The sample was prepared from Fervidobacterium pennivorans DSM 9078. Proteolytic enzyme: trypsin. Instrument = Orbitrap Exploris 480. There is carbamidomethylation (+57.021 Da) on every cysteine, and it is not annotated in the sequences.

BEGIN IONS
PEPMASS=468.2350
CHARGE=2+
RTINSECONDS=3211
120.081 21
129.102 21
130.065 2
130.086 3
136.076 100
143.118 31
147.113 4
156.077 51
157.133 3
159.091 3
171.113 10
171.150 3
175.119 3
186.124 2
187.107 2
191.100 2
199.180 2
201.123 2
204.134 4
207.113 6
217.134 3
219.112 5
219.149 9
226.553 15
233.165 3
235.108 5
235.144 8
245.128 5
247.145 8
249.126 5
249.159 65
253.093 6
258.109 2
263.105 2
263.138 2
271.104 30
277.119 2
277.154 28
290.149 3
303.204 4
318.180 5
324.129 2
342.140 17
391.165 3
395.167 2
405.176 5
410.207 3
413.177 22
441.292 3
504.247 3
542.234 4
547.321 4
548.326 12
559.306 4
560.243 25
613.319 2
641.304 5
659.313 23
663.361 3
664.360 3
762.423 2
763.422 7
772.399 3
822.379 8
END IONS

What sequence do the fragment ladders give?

The 2+ precursor ion, m/z 468.2350, has neutral mass 934.455 Da.

The y ions, taken from the C-terminus, build up from water plus a proton (19.018):
y1 156.077: +137.059 = H
y2 271.104: +115.027 = D
y3 342.140: +71.036 = A
y4 413.177: +71.037 = A
y5 560.243: +147.066 = F
y6 659.313: +99.070 = V
y7 822.379: +163.066 = Y
From: last y ion; to: whole peptide (MH+); difference: 113.08 = L/I

The spectrum is assigned to IYVFAADH, calculated mass 934.455 Da. Note that the steps do not separate L from I.

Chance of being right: 0.99
Interpreted peaks: 156.077: y_1, 271.104: y_2, 342.140: y_3, 413.177: y_4, 560.243: y_5, 659.313: y_6, 822.379: y_7, 277.154: b_2, 253.093: y_2-H2O, 324.129: y_3-H2O, 395.167: y_4-H2O, 542.234: y_5-H2O, 641.304: y_6-H2O, 249.159: a_2, 219.112: internal FA, 219.149: internal VF-CO, 235.144: internal YV-CO, 247.145: internal VF, 258.109: internal AAD, 263.138: internal YV, 290.149: internal FAA, 318.180: internal VFA, 405.176: internal FAAD, 410.207: internal YVF, 120.081: F immonium, 136.076: Y immonium